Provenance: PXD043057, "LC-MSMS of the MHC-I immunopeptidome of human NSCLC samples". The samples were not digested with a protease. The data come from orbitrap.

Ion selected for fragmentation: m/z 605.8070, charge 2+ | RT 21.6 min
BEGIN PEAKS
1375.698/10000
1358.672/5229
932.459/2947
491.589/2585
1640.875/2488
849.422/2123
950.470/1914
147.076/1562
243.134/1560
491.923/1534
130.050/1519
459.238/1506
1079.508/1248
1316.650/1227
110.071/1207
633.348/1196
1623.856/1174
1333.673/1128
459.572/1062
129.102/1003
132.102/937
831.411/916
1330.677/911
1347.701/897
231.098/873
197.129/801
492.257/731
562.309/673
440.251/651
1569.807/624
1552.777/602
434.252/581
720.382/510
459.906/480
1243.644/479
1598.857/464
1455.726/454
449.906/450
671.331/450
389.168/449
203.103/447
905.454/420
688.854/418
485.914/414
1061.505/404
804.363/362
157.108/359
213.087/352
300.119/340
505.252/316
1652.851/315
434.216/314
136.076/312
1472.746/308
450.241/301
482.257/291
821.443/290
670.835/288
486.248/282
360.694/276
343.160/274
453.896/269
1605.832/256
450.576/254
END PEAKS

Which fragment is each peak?
immonium H = 110.071; y1+ = 132.102; y2-H2O+ = 243.134; b7++ = 360.694; int. ASET = 389.168; int. PAHQ = 434.216; b4+ = 434.252; int. PAHQA = 505.252; b5+ = 562.309; b6+ = 633.348; b7+ = 720.382; b8-H2O+ = 831.411; b8+ = 849.422; b9-H2O+ = 932.459; b9+ = 950.470; b10-H2O+ = 1061.505; b10+ = 1079.508

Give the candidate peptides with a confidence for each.
KPAHQASETEL (prob. 99%)

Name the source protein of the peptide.
Msx2-interacting protein (SPEN, Q96T58), residues 2205 to 2215.

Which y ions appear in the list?
y1.